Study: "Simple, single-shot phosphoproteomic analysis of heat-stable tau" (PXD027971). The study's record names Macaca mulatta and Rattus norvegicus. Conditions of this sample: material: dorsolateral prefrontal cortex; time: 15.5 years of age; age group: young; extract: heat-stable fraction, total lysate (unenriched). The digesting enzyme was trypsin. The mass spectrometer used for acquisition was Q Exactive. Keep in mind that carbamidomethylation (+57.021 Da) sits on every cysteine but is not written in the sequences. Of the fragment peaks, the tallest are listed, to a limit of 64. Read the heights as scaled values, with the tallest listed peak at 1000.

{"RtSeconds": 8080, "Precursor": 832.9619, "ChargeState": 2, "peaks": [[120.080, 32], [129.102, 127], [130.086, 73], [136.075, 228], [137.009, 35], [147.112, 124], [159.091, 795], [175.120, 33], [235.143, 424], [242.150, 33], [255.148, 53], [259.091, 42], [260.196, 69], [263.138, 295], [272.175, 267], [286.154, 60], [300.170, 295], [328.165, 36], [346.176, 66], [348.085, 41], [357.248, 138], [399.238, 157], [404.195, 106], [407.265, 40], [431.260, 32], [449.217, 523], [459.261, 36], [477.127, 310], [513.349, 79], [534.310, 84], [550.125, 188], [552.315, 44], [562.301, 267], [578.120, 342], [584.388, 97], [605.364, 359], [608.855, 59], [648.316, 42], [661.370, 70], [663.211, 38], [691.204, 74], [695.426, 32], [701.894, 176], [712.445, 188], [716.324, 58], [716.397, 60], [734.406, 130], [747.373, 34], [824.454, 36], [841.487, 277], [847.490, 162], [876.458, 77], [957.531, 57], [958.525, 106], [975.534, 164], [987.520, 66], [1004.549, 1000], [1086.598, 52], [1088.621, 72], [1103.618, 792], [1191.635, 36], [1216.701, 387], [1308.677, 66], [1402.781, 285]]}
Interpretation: YVWLVYEQARPLK, near certain
Chemical formula: C81H121N19O19; Error: +0.4 ppm; Intensity explained: 72%; Cleavages seen: 11 of 12; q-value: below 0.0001; Precursor neutral mass: 1663.909 Da; Order not fixed by the main ion series: Y1-V2
What each peak is:
* 129.102 = y1-H2O
* 130.086 = y1-NH3
* 136.075 = immonium Y
* 147.112 = y1
* 159.091 = immonium W
* 235.143 = a2
* 260.196 = y2
* 263.138 = b2
* 272.175 = int. WL-CO
* 286.154 = int. VW
* 300.170 = int. WL
* 357.248 = y3
* 399.238 = int. VWL
* 449.217 = b3
* 513.349 = y4
* 534.310 = a4
* 552.315 = y9++
* 562.301 = b4
* 584.388 = y5
* 608.855 = y10++
* 661.370 = b5
* 701.894 = y11++
* 712.445 = y6
* 824.454 = p-NH3++
* 841.487 = y7
* 987.520 = y8-NH3
* 1004.549 = y8
* 1086.598 = y9-NH3
* 1103.618 = y9
* 1216.701 = y10
* 1308.677 = b10
* 1402.781 = y11